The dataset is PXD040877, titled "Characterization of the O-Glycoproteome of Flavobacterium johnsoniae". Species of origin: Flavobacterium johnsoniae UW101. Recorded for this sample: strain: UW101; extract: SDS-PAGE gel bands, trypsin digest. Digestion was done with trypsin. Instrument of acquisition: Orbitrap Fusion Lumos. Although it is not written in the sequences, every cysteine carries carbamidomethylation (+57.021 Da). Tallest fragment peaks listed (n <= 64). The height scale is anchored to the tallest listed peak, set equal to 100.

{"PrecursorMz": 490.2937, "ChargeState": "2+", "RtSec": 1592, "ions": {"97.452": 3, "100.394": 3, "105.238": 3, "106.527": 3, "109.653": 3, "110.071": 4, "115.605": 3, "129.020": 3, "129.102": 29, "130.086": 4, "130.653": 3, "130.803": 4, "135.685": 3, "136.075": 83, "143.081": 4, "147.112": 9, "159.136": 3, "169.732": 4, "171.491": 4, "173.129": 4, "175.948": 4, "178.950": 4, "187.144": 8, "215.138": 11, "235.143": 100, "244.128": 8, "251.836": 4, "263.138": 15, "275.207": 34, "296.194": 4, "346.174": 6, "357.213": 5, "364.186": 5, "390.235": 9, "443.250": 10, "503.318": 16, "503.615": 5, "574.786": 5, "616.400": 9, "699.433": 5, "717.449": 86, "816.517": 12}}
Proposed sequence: YVTLLDKK
Conf.: 99%
Lower-ranked matches: none in contention
Mods: none; Calculated mass: 978.5750 Da; Precursor mass error: -2.2 ppm; Matched intensity: 85%; Bond coverage: 7 of 7; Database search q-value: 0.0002; Organism: Flavobacterium johnsoniae; Precursor neutral mass: 978.573 Da; Order not fixed by the main ion series: none
What each peak is: y1-18 at 129.10 | y1-17 at 130.09 | immonium Y at 136.08 | y1 at 147.11 | int TL-28 at 187.14 | int TL at 215.14 | a2 at 235.14 | int DK at 244.13 | b2 at 263.14 | y2 at 275.21 | b3-18 at 346.17 | int LDK at 357.21 | b3 at 364.19 | y3 at 390.24 | int TLLD at 443.25 | y4 at 503.32 | y5 at 616.40 | y6-18 at 699.43 | y6 at 717.45 | y7 at 816.52